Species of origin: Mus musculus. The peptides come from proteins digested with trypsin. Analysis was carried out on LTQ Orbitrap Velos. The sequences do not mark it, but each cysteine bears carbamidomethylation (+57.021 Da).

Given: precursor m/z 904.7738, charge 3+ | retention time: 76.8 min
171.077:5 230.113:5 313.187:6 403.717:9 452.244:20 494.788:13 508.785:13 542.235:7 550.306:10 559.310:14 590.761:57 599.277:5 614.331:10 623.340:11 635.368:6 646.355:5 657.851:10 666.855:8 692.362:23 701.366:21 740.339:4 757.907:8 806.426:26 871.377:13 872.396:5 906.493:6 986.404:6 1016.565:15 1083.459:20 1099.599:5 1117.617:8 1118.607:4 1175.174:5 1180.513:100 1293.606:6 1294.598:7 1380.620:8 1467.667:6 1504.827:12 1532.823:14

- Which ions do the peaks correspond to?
  740.34 y5, 871.38 y6, 986.40 y7, 1083.46 y8, 542.24 y8++, 1180.51 y9, 590.76 y9++, 1293.61 y10, 1380.62 y11, 1467.67 y12, 635.37 b5, 806.43 b7, 403.72 b7++, 452.24 b8++, 1016.57 b9, 508.79 b9++, 1117.62 b10, 559.31 b10++, 623.34 b11++, 666.86 b12++, 1532.82 b14, 1099.60 b10-H2O, 550.31 b10-H2O++, 614.33 b11-H2O++, 657.85 b12-H2O++, 701.37 b13-H2O++, 757.91 b14-H2O++, 1504.83 a14, 230.11 TQ internal, 1294.60 y10 isotope

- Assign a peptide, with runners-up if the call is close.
  HLRLDGNPLTQSSLPPDMYECLR, probability 0.99

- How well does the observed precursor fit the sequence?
  m/z (calc) = 904.7793; error = -6.0 ppm.